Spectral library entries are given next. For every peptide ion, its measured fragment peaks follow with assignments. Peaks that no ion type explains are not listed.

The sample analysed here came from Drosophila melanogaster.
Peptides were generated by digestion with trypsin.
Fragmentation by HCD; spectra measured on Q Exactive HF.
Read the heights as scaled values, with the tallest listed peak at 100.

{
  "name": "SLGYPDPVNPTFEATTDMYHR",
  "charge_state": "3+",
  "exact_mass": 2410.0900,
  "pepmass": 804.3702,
  "ions": [[173.128,100,"a2"],[1468.657,100,"y12"],[258.145,84,"b3"],[201.124,59,"b2"],[311.172,48,"int. PVN"],[994.447,34,"y8"],[213.087,32,"int. PD"],[606.283,31,"y4"],[1582.698,29,"y13"],[1123.489,29,"y9"],[889.912,28,"y15²⁺"],[923.409,26,"y7"],[523.252,25,"int. PDPVN"],[409.211,24,"int. PDPV"],[1270.556,23,"y10"],[169.134,21,"int. PV-CO"],[822.359,20,"y6"],[197.128,16,"int. PV"],[734.824,14,"y12²⁺"],[791.853,13,"y13²⁺"],[310.142,13,"int. PDP"],[475.241,12,"y3"],[175.119,12,"y1"],[312.181,12,"y2"],[721.319,12,"y5"],[185.092,10,"int. PD-CO"],[1371.588,10,"y11"],[1450.647,9,"y12-H2O"]]
}
Confidence in the match: firm

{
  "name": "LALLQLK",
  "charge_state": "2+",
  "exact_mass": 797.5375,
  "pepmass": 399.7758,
  "ions": [[86.097,100,"immonium L/I"],[157.134,28,"a2"],[185.129,14,"b2"],[260.196,9,"y2"],[355.234,8,"int. LLQ"],[501.338,8,"y4"],[147.113,7,"y1"],[614.421,7,"y5"],[129.102,7,"y1-H2O"],[101.071,6,"immonium Q"],[242.150,6,"int. LQ"],[370.244,5,"y3-H2O"],[130.086,5,"y1-NH3"],[298.212,4,"b3"],[388.254,4,"y3"],[199.181,3,"int. LL-CO"],[84.081,2,"immonium K-NH3"],[371.230,2,"y3-NH3"],[227.175,2,"int. LL"],[685.460,2,"y6"],[84.045,2,"immonium Q-NH3"]]
}
Confidence in the match: firm

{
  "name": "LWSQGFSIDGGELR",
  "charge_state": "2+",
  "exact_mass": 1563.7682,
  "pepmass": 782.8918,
  "ions": [[1265.614,100,"y12"],[1050.522,83,"y10"],[531.289,60,"y5"],[120.081,46,"immonium F"],[846.432,45,"y8"],[300.171,42,"b2"],[272.176,42,"a2"],[993.502,35,"y9"],[646.312,33,"y6"],[244.092,27,"int. GGE"],[201.123,25,"int. SI"],[288.203,21,"y2"],[159.092,21,"immonium W"],[759.400,20,"y7"],[1178.581,19,"y11"],[175.119,13,"y1"],[216.098,12,"int. SQ"],[1247.603,11,"y12-H2O"],[1161.552,10,"y11-NH3"],[183.113,10,"int. SI-H2O"],[229.120,9,"int. ID"]]
}
Confidence in the match: firm